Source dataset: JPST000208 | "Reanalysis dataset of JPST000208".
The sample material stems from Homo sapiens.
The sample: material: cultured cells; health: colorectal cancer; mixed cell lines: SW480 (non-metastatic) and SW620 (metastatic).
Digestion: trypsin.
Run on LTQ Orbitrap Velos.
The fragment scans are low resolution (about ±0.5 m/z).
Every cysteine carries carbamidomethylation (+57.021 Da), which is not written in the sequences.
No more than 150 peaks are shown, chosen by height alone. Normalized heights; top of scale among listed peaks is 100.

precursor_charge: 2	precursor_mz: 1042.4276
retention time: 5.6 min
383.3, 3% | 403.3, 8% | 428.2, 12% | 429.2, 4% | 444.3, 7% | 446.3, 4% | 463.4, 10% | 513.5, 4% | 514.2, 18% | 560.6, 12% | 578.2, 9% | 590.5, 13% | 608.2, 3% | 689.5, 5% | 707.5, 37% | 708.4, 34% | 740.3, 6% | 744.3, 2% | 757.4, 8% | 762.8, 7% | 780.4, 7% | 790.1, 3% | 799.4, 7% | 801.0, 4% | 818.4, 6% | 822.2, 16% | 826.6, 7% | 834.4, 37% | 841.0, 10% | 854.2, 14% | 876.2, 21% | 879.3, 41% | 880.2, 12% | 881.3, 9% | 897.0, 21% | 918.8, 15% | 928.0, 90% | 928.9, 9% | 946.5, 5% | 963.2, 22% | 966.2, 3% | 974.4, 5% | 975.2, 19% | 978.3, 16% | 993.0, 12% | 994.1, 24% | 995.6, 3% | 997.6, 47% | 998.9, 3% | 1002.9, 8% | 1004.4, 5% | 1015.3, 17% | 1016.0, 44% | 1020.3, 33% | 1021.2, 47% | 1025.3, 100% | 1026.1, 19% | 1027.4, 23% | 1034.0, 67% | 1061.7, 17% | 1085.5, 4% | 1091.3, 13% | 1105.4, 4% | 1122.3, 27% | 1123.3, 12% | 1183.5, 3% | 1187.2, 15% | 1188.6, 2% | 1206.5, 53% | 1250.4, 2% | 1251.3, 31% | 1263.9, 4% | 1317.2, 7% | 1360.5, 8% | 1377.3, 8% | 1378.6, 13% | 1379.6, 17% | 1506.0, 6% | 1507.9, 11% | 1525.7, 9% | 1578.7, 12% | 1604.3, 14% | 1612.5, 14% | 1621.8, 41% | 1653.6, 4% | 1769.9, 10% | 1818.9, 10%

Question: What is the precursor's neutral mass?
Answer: 2082.841 Da, the result of (m/z minus 1.00728) times 2.

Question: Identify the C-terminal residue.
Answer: That is arginine (R).

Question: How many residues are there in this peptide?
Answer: Number of residues: 18.

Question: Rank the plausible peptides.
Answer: TKSDESGEEKNGDEDCQR
Confidence: secure
Not ruled out: none

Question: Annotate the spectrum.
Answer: 928.0 [y16 2+] | 879.3 [y7] | 1621.8 [b15] | 707.5 [y5] | 834.4 [b8] | 963.2 [b9] | 1379.6 [y11] | 822.2 [y6] | 1091.3 [b10] | 880.2 [y7 isotope] | 463.4 [y3] | 578.2 [y4] | 1360.5 [b13-NH3] | 946.5 [b9-NH3] | 446.3 [y3-NH3] | 1188.6 [b11-NH3]

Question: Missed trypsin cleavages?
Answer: After K2 and K10; 2 in total.